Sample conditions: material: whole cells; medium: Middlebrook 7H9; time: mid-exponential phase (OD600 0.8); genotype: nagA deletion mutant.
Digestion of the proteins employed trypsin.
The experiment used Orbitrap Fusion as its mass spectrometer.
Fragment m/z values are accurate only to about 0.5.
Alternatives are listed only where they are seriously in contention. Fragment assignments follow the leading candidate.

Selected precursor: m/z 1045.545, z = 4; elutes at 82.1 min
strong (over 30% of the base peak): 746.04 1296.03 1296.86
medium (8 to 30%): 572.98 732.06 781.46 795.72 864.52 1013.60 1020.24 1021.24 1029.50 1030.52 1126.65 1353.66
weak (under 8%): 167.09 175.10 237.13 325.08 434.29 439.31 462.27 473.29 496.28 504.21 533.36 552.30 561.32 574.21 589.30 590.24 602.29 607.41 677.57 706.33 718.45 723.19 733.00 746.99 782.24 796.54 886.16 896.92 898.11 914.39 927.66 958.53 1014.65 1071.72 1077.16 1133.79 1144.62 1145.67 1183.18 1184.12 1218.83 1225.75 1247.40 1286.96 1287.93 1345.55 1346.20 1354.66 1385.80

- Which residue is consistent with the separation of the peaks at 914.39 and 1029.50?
  Between the peaks lies a gap of 115.11, matching aspartate (D), for which the residue mass is 115.03.

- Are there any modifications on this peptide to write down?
  Modifications to report: none.

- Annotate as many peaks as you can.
  175.10 (y1), 473.29 (y4), 602.29 (y5), 1144.62 (y10), 572.98 (y10²⁺), 1020.24 (y19²⁺), 1133.79 (y21²⁺), 1183.18 (y22²⁺), 1218.83 (y23²⁺), 1247.40 (y24²⁺), 1296.03 (y25²⁺), 864.52 (y25³⁺), 589.30 (b5), 718.45 (b6), 914.39 (b8), 1029.50 (b9), 1225.75 (b11), 1353.66 (b13), 746.04 (b14²⁺), 795.72 (b15²⁺), 462.27 (a4), 561.32 (a5), 1126.65 (b10 or y10-H2O), 1030.52 (b9 iso1), 1145.67 (y10 iso1), 1354.66 (b13 iso1)

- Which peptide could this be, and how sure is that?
  FRGEVEPVDPVAGHVPGAVNLPSTGLLNPDGTLRDEAQVR
Confidence: very high